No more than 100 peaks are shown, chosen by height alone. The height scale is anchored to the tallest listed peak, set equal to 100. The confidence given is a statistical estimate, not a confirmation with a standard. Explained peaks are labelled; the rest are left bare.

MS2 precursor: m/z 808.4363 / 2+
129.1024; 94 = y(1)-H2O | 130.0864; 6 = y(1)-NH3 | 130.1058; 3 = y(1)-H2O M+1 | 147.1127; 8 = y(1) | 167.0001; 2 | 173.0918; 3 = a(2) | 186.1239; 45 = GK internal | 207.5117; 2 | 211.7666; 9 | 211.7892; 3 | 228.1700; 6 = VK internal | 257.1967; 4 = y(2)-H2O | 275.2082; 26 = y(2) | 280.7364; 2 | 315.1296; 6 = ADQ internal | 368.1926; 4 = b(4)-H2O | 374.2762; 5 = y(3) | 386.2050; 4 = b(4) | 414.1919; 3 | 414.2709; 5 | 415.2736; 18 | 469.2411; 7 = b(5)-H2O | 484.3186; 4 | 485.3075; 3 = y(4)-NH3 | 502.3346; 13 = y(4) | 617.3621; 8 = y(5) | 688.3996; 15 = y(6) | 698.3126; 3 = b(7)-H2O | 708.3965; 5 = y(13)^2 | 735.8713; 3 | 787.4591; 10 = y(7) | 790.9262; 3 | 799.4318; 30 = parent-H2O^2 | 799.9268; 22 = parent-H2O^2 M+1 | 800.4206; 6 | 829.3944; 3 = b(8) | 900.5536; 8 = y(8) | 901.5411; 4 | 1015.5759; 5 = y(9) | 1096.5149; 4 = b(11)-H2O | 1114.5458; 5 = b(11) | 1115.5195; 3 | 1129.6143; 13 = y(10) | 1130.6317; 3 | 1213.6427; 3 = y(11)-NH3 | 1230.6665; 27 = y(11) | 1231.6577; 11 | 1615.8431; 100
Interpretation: EAGKTNDLVADQVKK 99%
Calculated monoisotopic mass: 1614.8577 Da | Precursor mass error: +0.2 ppm | Bond coverage: 12 of 14 | Species: Bacillus subtilis

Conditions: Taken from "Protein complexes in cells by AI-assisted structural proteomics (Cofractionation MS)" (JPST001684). Source organism: Bacillus subtilis subsp. subtilis str. 168. The sample: strain: 168. Peptides were generated by digestion with trypsin. The spectra were recorded on Q Exactive.